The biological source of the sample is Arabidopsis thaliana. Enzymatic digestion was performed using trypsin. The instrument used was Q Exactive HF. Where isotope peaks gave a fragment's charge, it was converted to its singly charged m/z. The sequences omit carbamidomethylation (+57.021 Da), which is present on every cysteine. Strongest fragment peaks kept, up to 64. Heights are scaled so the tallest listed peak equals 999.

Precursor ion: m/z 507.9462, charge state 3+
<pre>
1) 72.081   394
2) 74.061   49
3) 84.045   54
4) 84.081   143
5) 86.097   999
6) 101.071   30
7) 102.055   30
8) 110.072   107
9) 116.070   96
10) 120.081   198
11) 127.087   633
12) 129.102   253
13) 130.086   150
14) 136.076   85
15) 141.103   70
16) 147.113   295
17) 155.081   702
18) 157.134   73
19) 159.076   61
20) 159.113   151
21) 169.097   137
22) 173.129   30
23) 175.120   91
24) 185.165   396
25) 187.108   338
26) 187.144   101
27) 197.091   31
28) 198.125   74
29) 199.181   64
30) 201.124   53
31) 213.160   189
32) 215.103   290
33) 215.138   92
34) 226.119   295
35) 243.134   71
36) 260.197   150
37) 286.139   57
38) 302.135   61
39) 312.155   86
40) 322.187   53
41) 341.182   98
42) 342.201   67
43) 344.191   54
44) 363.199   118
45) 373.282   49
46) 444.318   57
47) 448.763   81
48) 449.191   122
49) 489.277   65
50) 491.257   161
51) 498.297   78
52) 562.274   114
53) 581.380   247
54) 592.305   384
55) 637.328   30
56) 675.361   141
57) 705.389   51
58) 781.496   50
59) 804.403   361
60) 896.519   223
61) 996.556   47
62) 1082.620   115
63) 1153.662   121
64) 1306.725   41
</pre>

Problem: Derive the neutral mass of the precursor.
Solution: From (m/z − 1.00728) × 3 we get 1520.817 Da.

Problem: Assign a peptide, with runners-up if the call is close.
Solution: GPAE(me)ASVDTVHAILK
Certainty: 0.90
Close rivals: none

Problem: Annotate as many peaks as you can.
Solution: 147.113 y1, 74.061 y1++, 260.197 y2, 373.282 y3, 187.144 y3++, 444.318 y4, 581.380 y5, 781.496 y7, 896.519 y8, 448.763 y8++, 498.297 y9++, 1082.620 y10, 1153.662 y11, 155.081 b2, 226.119 b3, 129.102 y1-H2O, 130.086 y1-NH3, 127.087 a2, 198.125 a3, 141.103 internal-PA-CO, 159.076 internal-AS, 159.113 internal-SV-CO, 169.097 internal-PA, 173.129 internal-TV-CO, 187.108 internal-SV, 197.091 internal-AE(me)-H2O, 201.124 internal-TV, 215.103 internal-AE(me), 286.139 internal-AE(me)A, 302.135 internal-E(me)AS, 312.155 internal-PAE(me), 322.187 internal-HAI, 72.081 immonium V, 84.081 immonium K-NH3, 86.097 immonium L/I, 110.072 immonium H

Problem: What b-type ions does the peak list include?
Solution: b2 and b3.